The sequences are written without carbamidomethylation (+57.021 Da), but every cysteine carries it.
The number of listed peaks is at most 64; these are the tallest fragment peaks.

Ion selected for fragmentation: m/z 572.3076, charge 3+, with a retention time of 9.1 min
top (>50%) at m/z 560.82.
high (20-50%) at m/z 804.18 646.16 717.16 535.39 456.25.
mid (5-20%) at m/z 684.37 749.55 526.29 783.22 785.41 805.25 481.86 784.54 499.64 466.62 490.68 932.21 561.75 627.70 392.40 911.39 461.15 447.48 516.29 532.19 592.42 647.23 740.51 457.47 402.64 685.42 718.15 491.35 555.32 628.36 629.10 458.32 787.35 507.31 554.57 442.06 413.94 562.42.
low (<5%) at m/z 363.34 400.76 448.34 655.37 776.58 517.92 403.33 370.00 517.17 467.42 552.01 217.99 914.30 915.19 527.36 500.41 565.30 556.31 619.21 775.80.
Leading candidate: KLGATVNVQSANANEAK
Confidence in the match: 0.99
PTMs: none; Formula: C71H123N23O26; Theoretical neutral mass: 1713.9010 Da; Precursor error: +0.0 ppm; Explained intensity: 53%; Neutral mass: 1713.901 Da; Order not fixed by the main ion series: K1-A4, T5-N7, N14-E15, A16-K17
Peak annotations: y8 804.18, y6 646.16, y7 717.16, b11²⁺ 535.39, b9²⁺ 456.25, b7 684.37, b15²⁺ 749.55, b11-H2O²⁺ 526.29, b8 783.22, y8 13C 805.25, b10²⁺ 499.64, y9²⁺ 466.62, b10-H2O²⁺ 490.68, y9 932.21, b13²⁺ 627.70, b8²⁺ 392.40, b9 911.39, y4 461.15, y10²⁺ 516.29, y5 532.19, b12²⁺ 592.42, y6 13C 647.23, y8²⁺ 402.64, b7 13C 685.42, y7 13C 718.15, b4 370.00, y2 217.99

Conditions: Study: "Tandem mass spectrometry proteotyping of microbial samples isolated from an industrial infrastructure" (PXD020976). Microbial isolates from water of two industrial radionuclide storage pools were cultured and identified by tandem mass spectrometry proteotyping (phylopeptidomics). Each isolate proteome was analysed to determine its taxonomy, with no experimental comparison between conditions. The peptides result from digestion with trypsin. The instrument used was LTQ Orbitrap. Fragment tolerance: 0.5 m/z.